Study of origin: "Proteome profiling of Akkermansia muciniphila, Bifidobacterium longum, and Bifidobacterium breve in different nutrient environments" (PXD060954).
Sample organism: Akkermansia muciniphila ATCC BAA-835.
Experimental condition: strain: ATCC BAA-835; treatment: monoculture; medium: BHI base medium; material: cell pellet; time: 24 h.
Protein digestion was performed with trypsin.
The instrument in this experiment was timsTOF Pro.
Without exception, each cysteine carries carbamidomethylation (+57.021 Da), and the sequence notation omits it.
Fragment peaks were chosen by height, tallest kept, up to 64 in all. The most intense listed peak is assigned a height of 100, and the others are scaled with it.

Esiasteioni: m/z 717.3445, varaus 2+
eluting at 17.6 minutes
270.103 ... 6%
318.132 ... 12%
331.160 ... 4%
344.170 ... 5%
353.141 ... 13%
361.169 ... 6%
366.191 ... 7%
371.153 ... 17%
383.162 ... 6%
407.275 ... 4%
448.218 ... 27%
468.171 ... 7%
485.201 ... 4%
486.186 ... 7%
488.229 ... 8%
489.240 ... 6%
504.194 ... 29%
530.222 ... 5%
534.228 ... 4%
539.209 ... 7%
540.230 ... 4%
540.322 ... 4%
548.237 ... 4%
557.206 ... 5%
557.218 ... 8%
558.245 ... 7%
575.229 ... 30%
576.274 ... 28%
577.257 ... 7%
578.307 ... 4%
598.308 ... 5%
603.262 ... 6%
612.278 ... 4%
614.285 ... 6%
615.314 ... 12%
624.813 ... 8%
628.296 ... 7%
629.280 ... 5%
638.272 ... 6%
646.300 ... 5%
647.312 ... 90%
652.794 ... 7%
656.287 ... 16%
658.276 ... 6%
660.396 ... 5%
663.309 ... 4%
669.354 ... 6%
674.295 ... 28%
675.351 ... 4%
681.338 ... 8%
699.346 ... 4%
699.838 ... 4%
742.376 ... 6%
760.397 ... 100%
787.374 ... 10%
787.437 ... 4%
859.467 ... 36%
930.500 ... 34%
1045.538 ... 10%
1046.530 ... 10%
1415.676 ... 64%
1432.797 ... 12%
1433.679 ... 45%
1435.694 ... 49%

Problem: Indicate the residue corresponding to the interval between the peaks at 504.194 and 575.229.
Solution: They sit 71.035 apart, and that matches alanine (A) (residue mass 71.037).

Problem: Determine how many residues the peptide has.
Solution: Residues: 13.

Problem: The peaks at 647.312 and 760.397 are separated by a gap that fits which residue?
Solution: Gap of 113.085 observed, consistent with residue mass 113.084 for leucine or isoleucine (L/I).

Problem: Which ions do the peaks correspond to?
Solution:
y6 760.40
y5 647.31
parent 1433.68
y7 859.47
y8 930.50
b6 575.23
b5 504.19
y4 576.27
b7 674.30
y3 448.22
b4-18 371.15
b7-18 656.29
y11-18^2+ 615.31
y9 1045.54
b8 787.37
b6-18 557.22
b5-18 486.19
y6-18 742.38
a7 646.30

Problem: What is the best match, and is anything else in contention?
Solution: ADTTDAVLAQWDK
Estimated probability: 99%
Competing matches: none found